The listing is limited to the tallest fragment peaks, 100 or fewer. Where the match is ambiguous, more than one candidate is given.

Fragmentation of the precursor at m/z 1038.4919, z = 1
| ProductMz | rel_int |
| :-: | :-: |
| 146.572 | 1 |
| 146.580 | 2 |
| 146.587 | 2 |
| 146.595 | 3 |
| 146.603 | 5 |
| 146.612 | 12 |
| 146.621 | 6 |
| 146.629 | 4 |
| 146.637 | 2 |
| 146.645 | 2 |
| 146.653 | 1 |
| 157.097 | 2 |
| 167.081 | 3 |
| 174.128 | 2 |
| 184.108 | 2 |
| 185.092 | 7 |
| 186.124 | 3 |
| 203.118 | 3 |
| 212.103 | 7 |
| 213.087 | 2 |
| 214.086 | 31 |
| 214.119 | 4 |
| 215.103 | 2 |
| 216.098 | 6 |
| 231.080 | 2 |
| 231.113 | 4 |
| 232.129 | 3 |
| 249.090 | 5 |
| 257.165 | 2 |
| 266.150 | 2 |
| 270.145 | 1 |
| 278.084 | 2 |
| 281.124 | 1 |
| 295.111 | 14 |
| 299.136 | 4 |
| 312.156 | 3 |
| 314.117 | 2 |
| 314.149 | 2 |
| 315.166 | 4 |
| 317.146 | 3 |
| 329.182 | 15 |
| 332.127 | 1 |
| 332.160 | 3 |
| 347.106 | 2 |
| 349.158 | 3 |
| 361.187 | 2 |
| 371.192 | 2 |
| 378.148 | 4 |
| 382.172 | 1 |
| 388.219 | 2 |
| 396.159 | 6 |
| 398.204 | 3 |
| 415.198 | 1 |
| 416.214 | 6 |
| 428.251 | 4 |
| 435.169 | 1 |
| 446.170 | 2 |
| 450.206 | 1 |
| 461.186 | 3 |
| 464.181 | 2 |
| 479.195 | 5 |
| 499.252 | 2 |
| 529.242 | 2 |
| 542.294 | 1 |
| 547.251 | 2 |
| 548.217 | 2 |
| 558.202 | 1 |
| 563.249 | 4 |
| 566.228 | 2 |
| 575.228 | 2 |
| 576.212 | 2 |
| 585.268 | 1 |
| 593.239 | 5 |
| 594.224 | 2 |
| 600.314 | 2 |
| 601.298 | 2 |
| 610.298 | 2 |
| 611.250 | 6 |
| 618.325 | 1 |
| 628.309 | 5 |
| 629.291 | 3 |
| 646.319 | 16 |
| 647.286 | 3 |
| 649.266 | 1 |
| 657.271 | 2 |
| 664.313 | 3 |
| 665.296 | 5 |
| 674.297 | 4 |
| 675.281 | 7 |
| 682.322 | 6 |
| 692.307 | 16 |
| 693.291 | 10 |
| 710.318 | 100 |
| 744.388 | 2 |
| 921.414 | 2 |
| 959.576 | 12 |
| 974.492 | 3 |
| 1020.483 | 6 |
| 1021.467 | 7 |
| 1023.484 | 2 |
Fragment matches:
232.129	y2 +NV
329.182	y3 +P
428.251	y4 +V
542.294	y5 +N
744.388	y7 +TT
295.111	b2 +FM[+15.9949]
396.159	b3 +T
611.250	b5 +TN
710.318	b6 +V
921.414	b8 +PN
214.119	y2-H2O
231.113	b2-CH4SO
332.160	b3-CH4SO
479.195	b4-H2O
547.251	b5-CH4SO
593.239	b5-H2O
594.224	b5-NH3
646.319	b6-CH4SO
692.307	b6-H2O
693.291	b6-NH3
682.322	a6
974.492	precursor-CH4SO
1020.483	precursor-H2O
1021.467	precursor-NH3
184.108	int(PN-CO)
212.103	int(PN)
216.098	int(TN)
231.080	int(M[+15.9949]T-H2O)
249.090	int(M[+15.9949]T)
299.136	int(TTN-H2O)
315.166	int(TNV)
317.146	int(TTN)
416.214	int(TTNV)
464.181	int(M[+15.9949]TTN)
Proposed peptides: {"FM[+15.9949]TTNVPNV": "99%"}
Modifications: oxidation on M2; Formula: C45H71N11O15S; Precursor mass error: -0.5 ppm; Share of listed intensity explained: 58%; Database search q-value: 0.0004; Protein: Alpha-adducin (ADD1, P35611); Residues: 97-105; Species: Homo sapiens; Measured neutral mass: 1037.485 Da

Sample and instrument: organism=Homo sapiens. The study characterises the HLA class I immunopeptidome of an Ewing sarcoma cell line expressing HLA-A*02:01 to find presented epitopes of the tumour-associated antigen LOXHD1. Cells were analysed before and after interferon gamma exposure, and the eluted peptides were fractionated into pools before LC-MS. Sample conditions: run type: fraction series; strain: SK-N-MC expressing HLA-A*02:01; material: cells; health: Ewing sarcoma; treatment: interferon gamma; dose: 100 IU/mL; time: 24 h; extract: HLA class I peptides (bb7.2 immunoprecipitation); fraction: 8. No enzymatic digestion preceded the measurement of these peptides. Acquisition: HCD on Orbitrap Fusion.